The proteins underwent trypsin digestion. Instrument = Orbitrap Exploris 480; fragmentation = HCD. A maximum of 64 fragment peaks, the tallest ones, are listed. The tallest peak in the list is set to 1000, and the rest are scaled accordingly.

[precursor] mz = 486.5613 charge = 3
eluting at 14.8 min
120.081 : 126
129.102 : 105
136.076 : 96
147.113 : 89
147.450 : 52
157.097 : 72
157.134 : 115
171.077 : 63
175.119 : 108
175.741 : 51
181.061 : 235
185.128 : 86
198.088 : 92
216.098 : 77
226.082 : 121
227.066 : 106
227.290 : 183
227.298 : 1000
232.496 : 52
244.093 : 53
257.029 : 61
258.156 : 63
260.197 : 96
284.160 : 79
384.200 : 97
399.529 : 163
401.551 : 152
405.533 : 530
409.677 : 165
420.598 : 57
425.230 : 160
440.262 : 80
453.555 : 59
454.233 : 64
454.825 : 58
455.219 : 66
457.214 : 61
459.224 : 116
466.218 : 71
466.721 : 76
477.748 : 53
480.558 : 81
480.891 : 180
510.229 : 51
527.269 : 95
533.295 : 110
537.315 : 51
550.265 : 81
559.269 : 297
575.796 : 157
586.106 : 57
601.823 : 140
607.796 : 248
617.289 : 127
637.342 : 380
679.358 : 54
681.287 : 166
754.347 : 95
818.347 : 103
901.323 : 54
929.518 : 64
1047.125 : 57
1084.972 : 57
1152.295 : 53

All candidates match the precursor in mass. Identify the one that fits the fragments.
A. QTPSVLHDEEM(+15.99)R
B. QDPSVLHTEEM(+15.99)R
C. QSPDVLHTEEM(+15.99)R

QDPSVLHTEEM(+15.99)R (B).

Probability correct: 99%
Annotation:
mz,ion
405.533,y(10)+++
559.269,y(9)++
607.796,y(10)++
480.891,parent-NH3+++
681.287,y(5)+
409.677,y(6)++
575.796,y(10)-CH4SO++
617.289,y(5)-CH4SO+
226.082,b(2)-H2O+
175.119,y(1)+
227.066,b(2)-NH3+
818.347,y(6)+
527.269,y(9)-CH4SO++
754.347,y(6)-CH4SO+
550.265,y(9)-H2O++
480.558,parent-H2O+++
284.160,int. PSV
216.098,a(2)+
466.721,y(7)++ iso1
466.218,y(7)++
258.156,y(2)-CH4SO+
457.214,y(7)-H2O++
244.093,b(2)+